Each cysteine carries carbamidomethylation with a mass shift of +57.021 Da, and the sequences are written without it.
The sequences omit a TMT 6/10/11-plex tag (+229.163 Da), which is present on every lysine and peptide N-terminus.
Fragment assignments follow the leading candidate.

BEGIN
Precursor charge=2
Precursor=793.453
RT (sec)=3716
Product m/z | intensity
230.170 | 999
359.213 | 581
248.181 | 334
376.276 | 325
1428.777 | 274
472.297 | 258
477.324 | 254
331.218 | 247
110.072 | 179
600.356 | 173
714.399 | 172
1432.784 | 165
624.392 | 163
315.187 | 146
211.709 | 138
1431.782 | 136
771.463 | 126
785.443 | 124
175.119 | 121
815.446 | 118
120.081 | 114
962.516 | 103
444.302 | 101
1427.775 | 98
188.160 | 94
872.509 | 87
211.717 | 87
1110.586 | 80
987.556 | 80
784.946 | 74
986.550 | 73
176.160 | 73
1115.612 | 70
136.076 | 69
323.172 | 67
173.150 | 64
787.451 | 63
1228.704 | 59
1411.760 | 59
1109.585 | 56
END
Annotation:
376.276 y1
477.324 y2
624.392 y3
771.463 y4
872.509 y5
986.550 y6
359.213 b1
472.297 b2
600.356 b3
714.399 b4
815.446 b5
962.516 b6
1109.585 b7
331.218 a1
444.302 a2
787.451 a5
784.946 precursor-NH3^2+
120.081 immonium F
230.170 tag ion
785.443 precursor-NH3^2+ M+1
987.556 y6 M+1
ID: ELQNTFFTK
Match probability: 0.99
Precursor neutral mass: 1584.891 Da; Stretches of unproven order: none

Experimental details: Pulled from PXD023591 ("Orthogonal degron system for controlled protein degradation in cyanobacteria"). Biological source: Synechococcus elongatus PCC 7942 = FACHB-805. The study installs and optimizes an orthogonal degron system for inducible, controlled protein degradation in the cyanobacterium Synechococcus elongatus PCC 7942. Proteome-wide effects were assessed by TMT-labelled quantitative proteomics comparing uninduced cultures with cultures induced for 2 h and 4 h, three replicates each, all multiplexed in one run. Protease used: trypsin.